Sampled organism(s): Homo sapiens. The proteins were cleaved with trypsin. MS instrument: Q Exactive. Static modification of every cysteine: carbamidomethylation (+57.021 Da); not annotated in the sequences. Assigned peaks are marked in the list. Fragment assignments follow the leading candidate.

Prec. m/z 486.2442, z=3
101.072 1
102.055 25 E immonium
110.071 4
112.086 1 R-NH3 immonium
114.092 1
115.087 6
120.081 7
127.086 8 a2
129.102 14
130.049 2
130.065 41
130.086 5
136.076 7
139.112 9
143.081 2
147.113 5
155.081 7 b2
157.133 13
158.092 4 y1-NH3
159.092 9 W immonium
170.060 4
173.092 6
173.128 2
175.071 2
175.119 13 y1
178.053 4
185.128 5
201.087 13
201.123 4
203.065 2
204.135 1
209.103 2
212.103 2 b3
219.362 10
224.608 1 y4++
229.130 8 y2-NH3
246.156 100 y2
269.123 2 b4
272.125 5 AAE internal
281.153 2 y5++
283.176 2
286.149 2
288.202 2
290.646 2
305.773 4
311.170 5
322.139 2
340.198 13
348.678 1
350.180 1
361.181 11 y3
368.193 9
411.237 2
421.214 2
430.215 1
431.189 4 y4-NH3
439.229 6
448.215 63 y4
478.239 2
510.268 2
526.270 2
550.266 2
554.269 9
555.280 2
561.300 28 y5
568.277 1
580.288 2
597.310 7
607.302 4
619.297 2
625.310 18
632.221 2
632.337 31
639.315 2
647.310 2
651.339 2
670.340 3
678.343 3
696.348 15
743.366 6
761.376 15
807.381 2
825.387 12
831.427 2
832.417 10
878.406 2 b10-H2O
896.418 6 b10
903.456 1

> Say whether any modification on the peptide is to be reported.
Yes, the peptide is modified: deamidation on N13.

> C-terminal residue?
R (arginine).

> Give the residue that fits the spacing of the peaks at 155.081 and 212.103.
For a gap of 57.022, the match is glycine (G), with residue mass 57.021.

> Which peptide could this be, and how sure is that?
1. GPGGAWAAEVISN(deam)AR | 0.99

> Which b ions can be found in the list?
b2, b3, b4 and b10.

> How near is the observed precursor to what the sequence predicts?
Referenced to the computed m/z of 486.2442, the error is +0.1 ppm.

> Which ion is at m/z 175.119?
The ion observed at m/z 175.119 is y1. It represents the last residue (R), charge 1+.